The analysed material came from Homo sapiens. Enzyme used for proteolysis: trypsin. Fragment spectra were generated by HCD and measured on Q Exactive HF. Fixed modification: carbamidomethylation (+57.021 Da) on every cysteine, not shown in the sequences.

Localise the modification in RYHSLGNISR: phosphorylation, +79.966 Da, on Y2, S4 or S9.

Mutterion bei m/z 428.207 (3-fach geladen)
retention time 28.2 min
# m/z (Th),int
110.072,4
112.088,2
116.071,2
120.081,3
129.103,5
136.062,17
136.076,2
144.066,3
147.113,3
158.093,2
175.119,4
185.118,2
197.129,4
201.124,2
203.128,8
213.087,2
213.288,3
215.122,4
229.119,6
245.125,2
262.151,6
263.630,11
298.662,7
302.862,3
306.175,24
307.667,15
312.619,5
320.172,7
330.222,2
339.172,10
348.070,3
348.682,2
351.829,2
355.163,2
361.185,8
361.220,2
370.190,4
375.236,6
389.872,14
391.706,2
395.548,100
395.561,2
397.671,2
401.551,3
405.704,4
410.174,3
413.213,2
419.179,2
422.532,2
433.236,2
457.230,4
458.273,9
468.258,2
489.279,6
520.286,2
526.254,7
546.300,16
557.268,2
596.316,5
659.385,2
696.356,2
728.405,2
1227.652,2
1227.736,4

Result: site S4, RYHS(+79.97)LGNISR. Ion(s) b3(2+) at 229.119, b2 at 320.172 and b3 at 457.230: match for S4, no match for Y2. S4, not S9, is consistent with y2 at 262.151, y4 at 489.279 and y5 at 546.300.

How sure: 99%
Peak labels:
110.072 immonium H
112.088 immonium R-17
136.076 immonium Y
158.093 y1-17
175.119 y1
201.124 int IS
229.119 b3(2+)
245.125 y2-17
262.151 y2
263.630 b4-98(2+)
312.619 b4(2+)
320.172 b2
348.682 b6-98(2+)
375.236 y3
395.548 precursor-98(3+)
397.671 b6(2+)
405.704 b7-98(2+)
422.532 precursor-17(3+)
433.236 y8-98(2+)
457.230 b3
489.279 y4
526.254 b4-98
546.300 y5
659.385 y6
696.356 b6-98
728.405 y7-98